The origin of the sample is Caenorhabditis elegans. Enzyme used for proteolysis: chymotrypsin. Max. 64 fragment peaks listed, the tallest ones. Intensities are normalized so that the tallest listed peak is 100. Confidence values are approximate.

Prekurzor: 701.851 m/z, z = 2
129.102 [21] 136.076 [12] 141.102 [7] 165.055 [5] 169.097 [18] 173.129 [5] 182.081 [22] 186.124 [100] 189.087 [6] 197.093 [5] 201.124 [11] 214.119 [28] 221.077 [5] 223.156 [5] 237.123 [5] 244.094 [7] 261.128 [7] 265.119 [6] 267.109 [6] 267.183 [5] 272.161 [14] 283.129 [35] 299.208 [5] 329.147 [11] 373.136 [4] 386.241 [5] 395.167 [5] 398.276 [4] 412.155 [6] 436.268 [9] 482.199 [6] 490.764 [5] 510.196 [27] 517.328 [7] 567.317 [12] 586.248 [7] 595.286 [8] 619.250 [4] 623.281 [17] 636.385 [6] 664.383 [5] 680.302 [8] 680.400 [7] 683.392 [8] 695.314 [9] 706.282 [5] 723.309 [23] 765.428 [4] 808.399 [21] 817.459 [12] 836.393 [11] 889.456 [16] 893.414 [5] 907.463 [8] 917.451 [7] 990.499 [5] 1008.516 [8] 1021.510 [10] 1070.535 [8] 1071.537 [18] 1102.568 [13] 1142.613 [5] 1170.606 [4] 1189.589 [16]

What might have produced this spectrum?
NVDQEHIGKVTY [almost certain]

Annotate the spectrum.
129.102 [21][?] 136.076 [12][Y immonium] 141.102 [7][?] 165.055 [5][?] 169.097 [18][?] 173.129 [5][internal-VT-CO] 182.081 [22][y1] 186.124 [100][a2] 189.087 [6][?] 197.093 [5][b2-NH3] 201.124 [11][internal-VT] 214.119 [28][b2] 221.077 [5][?] 223.156 [5][?] 237.123 [5][?] 244.094 [7][internal-DQ] 261.128 [7][?] 265.119 [6][y2-H2O] 267.109 [6][internal-EH] 267.183 [5][?] 272.161 [14][?] 283.129 [35][y2] 299.208 [5][internal-IGK] 329.147 [11][b3] 373.136 [4][internal-DQE] 386.241 [5][internal-GKVT] 395.167 [5][internal-QEH] 398.276 [4][internal-IGKV] 412.155 [6][?] 436.268 [9][internal-HIGK] 482.199 [6][?] 490.764 [5][?] 510.196 [27][internal-DQEH] 517.328 [7][?] 567.317 [12][y5] 586.248 [7][b5] 595.286 [8][?] 619.250 [4][?] 623.281 [17][?] 636.385 [6][?] 664.383 [5][?] 680.302 [8][?] 680.400 [7][y6] 683.392 [8][?] 695.314 [9][a6] 706.282 [5][b6-NH3] 723.309 [23][b6] 765.428 [4][?] 808.399 [21][a7] 817.459 [12][y7] 836.393 [11][b7] 889.456 [16][?] 893.414 [5][b8] 907.463 [8][?] 917.451 [7][?] 990.499 [5][?] 1008.516 [8][?] 1021.510 [10][b9] 1070.535 [8][?] 1071.537 [18][?] 1102.568 [13][b10-H2O] 1142.613 [5][?] 1170.606 [4][?] 1189.589 [16][y10]